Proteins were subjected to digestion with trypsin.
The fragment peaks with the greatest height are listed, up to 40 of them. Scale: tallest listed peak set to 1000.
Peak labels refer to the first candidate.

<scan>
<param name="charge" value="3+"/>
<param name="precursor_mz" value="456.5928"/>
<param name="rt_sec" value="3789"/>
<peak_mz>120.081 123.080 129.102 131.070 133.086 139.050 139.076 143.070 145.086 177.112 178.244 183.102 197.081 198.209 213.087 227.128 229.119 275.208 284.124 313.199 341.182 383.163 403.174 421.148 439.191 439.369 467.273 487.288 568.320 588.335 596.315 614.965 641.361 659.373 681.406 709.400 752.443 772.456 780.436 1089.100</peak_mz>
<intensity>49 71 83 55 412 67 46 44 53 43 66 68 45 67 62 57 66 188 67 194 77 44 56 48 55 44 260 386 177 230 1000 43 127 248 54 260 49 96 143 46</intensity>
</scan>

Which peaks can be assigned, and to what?
596.315 b(6), 487.288 y(4), 709.400 b(7), 467.273 b(5), 659.373 y(6), 588.335 y(5), 313.199 b(3), 275.208 y(2), 568.320 a(6), 780.436 b(8), 641.361 y(6)-H2O, 772.456 y(7), 129.102 y(1)-H2O, 341.182 internal PDK, 284.124 internal PGE, 213.087 internal PD, 681.406 a(7), 752.443 a(8)

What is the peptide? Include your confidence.
RGVPGELATPDKK
Reliability: 99%

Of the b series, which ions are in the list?
b3, b5, b6, b7 and b8.

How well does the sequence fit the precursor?
Taking 456.5929 as the calculated m/z, the error equals -0.2 ppm.

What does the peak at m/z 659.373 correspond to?
That's y(6) at m/z 659.373, in other words the last 6 residues (ATPDKK), charge 1+.

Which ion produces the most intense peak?
m/z 596.315 is identified as b(6), representing the first 6 residues (RGVPGE), charge 1+.